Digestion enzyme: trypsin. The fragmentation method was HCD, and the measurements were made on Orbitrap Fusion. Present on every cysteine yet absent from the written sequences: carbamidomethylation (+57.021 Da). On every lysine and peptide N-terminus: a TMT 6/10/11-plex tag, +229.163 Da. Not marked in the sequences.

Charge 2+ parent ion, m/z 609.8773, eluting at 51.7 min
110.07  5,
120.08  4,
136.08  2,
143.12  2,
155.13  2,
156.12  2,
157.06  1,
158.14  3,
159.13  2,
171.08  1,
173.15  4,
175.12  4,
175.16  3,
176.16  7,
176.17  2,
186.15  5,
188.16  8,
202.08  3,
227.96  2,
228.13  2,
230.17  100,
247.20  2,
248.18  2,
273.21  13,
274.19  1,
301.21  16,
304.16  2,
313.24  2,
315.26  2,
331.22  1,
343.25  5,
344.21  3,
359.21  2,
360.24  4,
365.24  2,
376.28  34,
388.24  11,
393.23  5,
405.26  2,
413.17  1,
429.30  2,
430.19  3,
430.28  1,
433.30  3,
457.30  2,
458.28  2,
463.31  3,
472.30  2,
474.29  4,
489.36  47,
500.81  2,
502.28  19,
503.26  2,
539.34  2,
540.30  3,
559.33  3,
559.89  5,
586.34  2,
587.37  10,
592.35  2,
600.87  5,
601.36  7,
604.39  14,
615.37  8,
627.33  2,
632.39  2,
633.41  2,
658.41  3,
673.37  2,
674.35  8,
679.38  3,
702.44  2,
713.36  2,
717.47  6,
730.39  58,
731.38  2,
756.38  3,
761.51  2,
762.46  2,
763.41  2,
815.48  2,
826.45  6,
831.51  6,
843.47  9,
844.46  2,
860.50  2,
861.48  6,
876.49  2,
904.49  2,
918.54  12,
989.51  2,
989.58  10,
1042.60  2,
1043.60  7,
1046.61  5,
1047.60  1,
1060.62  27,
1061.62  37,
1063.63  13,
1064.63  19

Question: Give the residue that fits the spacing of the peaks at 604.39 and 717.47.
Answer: The observed gap, 113.08, agrees with the residue mass of leucine or isoleucine (L/I), 113.08.

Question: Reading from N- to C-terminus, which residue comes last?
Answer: It is lysine (K).

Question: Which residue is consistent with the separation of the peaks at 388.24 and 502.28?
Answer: Here the gap is 114.04, a match for asparagine (N) with its residue mass of 114.04.

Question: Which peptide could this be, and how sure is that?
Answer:
1. ASNLDLK	0.99

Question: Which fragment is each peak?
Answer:
  202.08 internal SN
  228.13 internal NL
  230.17 intact tag
  273.21 a1
  301.21 b1
  360.24 a2
  376.28 y1
  388.24 b2
  430.19 internal SNLD
  474.29 a3
  489.36 y2
  502.28 b3
  587.37 a4
  600.87 prec-H2O^2
  601.36 prec-NH3^2
  604.39 y3
  615.37 b4
  713.36 b5-NH3
  717.47 y4
  730.39 b5
  815.48 a6
  826.45 b6-NH3
  831.51 y5
  843.47 b6
  918.54 y6

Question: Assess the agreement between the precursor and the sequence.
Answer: +1.2 ppm, based on a calculated m/z of 609.8765.

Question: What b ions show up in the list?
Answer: b1, b2, b3, b4, b5 and b6.

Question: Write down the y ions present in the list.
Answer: y1, y2, y3, y4, y5 and y6.

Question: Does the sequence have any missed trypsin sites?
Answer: No, none.